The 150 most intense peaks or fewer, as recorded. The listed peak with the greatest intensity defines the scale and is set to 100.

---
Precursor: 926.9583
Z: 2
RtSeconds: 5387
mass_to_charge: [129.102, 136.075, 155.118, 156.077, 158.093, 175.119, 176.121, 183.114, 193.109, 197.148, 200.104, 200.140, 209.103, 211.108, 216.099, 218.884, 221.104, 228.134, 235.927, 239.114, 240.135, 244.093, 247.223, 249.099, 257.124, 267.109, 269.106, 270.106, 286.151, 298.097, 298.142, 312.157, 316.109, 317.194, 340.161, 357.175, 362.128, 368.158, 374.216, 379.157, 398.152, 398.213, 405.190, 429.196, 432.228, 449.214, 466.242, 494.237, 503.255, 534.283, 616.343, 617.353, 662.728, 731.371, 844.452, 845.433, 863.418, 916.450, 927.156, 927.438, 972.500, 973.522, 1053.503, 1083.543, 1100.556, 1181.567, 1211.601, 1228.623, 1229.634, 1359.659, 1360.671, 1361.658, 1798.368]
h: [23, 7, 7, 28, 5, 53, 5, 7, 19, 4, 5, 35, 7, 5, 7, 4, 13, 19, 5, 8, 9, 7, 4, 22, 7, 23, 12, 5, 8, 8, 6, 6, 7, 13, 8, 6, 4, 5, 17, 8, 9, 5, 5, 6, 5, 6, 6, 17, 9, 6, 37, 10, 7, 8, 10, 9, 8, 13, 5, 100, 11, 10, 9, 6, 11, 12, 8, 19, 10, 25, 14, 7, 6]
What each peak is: 175.12 y1, 374.22 y3, 503.26 y4, 616.34 y5, 731.37 y6, 844.45 y7, 972.50 y8, 1100.56 y9, 1228.62 y10, 1359.66 y11, 228.13 b2, 357.18 b3, 494.24 b4, 158.09 y1-NH3, 286.15 y2-NH3, 1083.54 y9-NH3, 1211.60 y10-NH3, 211.11 b2-NH3, 200.14 a2, 466.24 a4, 200.10 internal AQ, 239.11 internal EH-CO, 249.10 internal EH-H2O, 257.12 internal QQ, 267.11 internal EH, 269.11 internal HM, 398.15 internal EHM, 429.20 internal DLEA, 176.12 y1 13C, 1229.63 y10 13C, 1360.67 y11 13C
Plausible peptides:
* NLEHMQQQLDLEAQR, secure
Modifications: none; Calculated monoisotopic mass: 1851.8897 Da; Error: +6.6 ppm; Backbone bonds with an ion: 12 of 14; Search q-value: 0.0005; Taxon: Chlamydomonas reinhardtii; Residues the ladder does not order: N1-L2, A13-Q14

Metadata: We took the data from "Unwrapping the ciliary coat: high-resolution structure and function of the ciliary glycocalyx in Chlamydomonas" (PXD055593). The sample was prepared from Chlamydomonas reinhardtii. Experimental condition: strain: M32; genotype: wild type; material: isolated cilia. The protease here was trypsin. MS/MS on Q Exactive HF, fragmentation by HCD.